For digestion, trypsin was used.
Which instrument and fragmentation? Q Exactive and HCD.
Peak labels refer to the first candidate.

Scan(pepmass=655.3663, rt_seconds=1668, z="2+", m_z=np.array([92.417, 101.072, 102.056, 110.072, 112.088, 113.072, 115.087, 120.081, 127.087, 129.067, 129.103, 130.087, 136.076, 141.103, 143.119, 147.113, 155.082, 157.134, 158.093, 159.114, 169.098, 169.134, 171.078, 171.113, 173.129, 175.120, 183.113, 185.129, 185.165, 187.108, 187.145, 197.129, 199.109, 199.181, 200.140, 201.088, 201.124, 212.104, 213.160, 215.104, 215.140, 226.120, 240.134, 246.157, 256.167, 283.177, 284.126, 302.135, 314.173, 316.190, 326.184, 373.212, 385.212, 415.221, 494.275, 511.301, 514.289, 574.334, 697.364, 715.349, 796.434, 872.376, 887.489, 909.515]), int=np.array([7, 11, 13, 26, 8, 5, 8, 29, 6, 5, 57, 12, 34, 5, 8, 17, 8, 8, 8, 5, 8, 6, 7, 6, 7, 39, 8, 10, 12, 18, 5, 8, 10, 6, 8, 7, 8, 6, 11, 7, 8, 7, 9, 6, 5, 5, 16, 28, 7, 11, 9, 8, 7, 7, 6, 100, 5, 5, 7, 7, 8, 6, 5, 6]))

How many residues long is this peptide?
13 residues.

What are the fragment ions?
175.120 = y1; 246.157 = y2; 511.301 = y5; 697.364 = y7; 796.434 = y8; 909.515 = y9; 187.108 = b2; 302.135 = b3; 514.289 = b5; 158.093 = y1-NH3; 326.184 = y3-NH3; 494.275 = y5-NH3; 169.098 = b2-H2O; 284.126 = b3-H2O; 159.114 = a2; 240.134 = int(APA); 415.221 = int(SDVL); 112.088 = imm R-NH3

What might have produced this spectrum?
  VSDVLVADPAPAR, 0.99

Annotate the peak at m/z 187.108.
You are looking at b2 at m/z 187.108, which corresponds to the first 2 residues (VS), charge 1+.

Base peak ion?
The annotation at m/z 511.301 is y5, which stands for the last 5 residues (PAPAR), charge 1+.

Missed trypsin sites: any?
Count: 0.

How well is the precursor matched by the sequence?
A theoretical m/z of 655.3592 puts the error at +10.9 ppm.